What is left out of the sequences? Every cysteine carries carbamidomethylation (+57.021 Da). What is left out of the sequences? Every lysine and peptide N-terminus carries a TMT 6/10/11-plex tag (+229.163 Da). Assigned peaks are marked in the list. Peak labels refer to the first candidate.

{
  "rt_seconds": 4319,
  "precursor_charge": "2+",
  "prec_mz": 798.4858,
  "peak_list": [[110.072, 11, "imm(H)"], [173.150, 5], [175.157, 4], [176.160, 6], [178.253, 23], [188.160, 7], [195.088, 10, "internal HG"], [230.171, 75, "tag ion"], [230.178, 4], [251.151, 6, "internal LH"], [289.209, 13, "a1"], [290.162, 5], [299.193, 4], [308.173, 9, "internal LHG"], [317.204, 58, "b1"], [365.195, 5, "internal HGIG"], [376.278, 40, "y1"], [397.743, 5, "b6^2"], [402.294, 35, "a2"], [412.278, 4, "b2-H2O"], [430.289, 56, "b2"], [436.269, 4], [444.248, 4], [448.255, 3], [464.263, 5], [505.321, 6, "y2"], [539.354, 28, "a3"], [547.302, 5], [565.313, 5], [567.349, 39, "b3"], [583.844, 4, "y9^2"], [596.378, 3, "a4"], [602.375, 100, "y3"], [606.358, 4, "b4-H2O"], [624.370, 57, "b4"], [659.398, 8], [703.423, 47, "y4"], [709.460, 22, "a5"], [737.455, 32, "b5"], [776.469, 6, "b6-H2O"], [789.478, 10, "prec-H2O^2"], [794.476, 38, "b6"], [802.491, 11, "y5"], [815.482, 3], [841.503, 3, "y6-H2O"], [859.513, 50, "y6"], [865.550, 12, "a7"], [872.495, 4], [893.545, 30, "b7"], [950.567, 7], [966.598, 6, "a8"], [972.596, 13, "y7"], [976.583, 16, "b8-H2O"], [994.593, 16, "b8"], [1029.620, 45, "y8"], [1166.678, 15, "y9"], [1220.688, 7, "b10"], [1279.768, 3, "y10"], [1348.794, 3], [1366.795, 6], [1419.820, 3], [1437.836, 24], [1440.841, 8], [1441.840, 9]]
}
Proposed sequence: SLHGIGVTPEK, 0.99
Chemical formula: C66[13C]8H124N16[15N]2O20 | Precursor error: +7.6 ppm | Explained intensity: 86% | Bond coverage: 10 of 10 | Organism: Desulfitobacterium hafniense | Precursor neutral mass: 1594.957 Da | Order not shown by the fragments: none

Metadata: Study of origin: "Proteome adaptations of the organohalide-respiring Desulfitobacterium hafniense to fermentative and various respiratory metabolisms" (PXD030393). The sample was obtained from Desulfitobacterium hafniense DCB-2. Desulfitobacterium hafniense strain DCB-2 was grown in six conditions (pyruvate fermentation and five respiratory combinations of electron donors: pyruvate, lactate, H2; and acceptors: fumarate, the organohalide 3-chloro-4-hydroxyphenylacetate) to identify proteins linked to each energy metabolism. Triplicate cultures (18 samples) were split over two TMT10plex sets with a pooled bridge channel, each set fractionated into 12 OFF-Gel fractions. The sample: strain: DCB-2; material: cells; extract: OFF-Gel peptide fraction; fraction: 09. Peptides were generated by digestion with trypsin. The mass spectrometer used was Orbitrap Fusion Lumos, with HCD as the fragmentation method.